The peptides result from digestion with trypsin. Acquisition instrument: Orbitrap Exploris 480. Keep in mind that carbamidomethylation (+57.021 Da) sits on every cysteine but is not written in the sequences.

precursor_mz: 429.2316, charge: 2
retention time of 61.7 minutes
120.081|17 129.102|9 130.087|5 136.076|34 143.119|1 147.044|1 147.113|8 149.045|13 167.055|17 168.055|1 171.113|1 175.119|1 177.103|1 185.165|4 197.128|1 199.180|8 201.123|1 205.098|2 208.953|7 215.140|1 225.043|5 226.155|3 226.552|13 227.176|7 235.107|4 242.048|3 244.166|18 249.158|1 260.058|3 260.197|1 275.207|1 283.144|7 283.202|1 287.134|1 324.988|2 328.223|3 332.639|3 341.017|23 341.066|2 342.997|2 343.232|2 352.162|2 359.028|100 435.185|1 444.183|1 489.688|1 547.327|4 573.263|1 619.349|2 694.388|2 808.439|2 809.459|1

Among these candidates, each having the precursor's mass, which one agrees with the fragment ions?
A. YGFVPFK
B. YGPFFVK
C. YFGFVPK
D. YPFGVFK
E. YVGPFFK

YFGFVPK, choice C. The matched b and y ions number 2 for A, 2 for B, 5 for C, 2 for D and 2 for E.

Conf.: very likely, 95%
Interpreted peaks: F immonium (120.081); y1-18 (129.102); y1-17 (130.087); Y immonium (136.076); y1 (147.113); y2-18 (226.155); y2 (244.166); a2 (283.144); y3 (343.232); int(FGF) (352.162); y5 (547.327); y6 (694.388)